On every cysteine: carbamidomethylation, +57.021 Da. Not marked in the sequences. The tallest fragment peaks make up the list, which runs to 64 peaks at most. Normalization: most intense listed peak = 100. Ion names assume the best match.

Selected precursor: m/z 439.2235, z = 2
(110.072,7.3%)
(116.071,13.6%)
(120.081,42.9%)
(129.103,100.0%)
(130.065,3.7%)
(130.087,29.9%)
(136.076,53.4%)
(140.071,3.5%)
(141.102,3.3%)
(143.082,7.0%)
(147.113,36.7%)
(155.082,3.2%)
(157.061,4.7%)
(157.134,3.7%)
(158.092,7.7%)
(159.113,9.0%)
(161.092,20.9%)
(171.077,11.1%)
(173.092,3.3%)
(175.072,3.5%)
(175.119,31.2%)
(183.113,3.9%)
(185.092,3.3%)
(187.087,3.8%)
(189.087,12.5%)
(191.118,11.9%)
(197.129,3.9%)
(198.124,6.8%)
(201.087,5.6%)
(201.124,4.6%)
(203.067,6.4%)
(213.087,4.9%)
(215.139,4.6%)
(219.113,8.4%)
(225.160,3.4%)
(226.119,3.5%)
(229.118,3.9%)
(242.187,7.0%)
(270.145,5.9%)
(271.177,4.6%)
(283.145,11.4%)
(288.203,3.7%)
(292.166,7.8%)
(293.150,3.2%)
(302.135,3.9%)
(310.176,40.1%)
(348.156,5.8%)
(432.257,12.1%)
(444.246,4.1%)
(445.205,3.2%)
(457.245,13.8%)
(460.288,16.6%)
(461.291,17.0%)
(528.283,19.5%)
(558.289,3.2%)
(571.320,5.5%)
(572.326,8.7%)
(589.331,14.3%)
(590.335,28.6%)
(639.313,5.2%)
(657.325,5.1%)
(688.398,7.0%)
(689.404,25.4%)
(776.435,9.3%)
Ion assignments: 175.119 y1 +R, 288.203 y2 +L, 460.288 y4 +TA, 158.092 y1-NH3, 271.177 y2-NH3
Rank 1: WACTALR
Probability correct: 90%
Alternatives: none
Mods: only the fixed ones | Molecular formula: C38H60N12O10S | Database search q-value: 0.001 | Protein match: Centrosomal protein 57 (Cep57, D6RDE1) | Protein positions: 26-32 | Order not shown by the fragments: W1-C3, T4-A5
Apparently also in the isolation window: LKSDNTEAFYK/3 at m/z 439.22, with 147.113 y1, 242.187 b2, 310.176 y2, 444.246 b4, 457.245 y3, 528.283 y4, 558.289 b5, 657.325 y5

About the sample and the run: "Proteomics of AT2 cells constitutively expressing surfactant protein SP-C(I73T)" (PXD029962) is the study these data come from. Source species: Mus musculus. Proteomic comparison of isolated lung alveolar type 2 cells from postnatal day 21 mice. Mice carry the surfactant protein C I73T knock-in mutation, with or without AT2-specific Emc3 deletion, and are compared with controls. The aim is to see how Emc3 loss changes the proteome altered by the mutation. Digest: trypsin. Mass spectrometer Q Exactive HF, fragmentation HCD.